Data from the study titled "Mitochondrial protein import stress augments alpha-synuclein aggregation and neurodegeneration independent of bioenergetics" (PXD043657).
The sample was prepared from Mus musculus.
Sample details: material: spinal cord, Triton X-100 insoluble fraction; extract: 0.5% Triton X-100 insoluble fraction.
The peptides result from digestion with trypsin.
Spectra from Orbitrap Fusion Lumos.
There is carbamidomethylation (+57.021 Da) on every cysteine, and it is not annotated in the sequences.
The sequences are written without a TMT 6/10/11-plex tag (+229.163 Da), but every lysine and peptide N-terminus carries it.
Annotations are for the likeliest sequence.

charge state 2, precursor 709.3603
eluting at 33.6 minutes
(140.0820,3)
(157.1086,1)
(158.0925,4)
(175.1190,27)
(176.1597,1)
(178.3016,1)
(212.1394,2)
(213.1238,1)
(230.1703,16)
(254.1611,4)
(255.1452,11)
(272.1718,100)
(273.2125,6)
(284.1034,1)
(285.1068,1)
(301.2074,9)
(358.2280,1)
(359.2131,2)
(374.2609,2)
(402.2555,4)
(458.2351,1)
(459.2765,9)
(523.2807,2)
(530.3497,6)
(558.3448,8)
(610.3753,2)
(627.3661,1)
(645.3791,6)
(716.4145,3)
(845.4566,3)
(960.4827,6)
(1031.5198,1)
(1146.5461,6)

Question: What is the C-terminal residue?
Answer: Arginine (R)

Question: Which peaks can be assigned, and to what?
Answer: y1 = 175.12, y2 = 272.17, y4 = 458.24, b1 = 301.21, b2 = 402.26, b3 = 459.28, b4 = 558.34, b5 = 645.38, b6 = 716.41, b7 = 845.46, b8 = 960.48, b9 = 1031.52, b10 = 1146.55, y1-H2O = 157.11, y1-NH3 = 158.09, y2-H2O = 254.16, y2-NH3 = 255.15, b5-H2O = 627.37, a1 = 273.21, a2 = 374.26, a4 = 530.35, tag ion = 230.17

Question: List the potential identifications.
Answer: ATGVSAEDADPR - high, 99%

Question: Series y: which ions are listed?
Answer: y1, y2 and y4.

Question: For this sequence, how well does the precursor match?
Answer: Calculated m/z: 709.3597; error: +0.9 ppm.

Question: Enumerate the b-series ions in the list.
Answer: b1, b2, b3, b4, b5, b6, b7, b8, b9 and b10.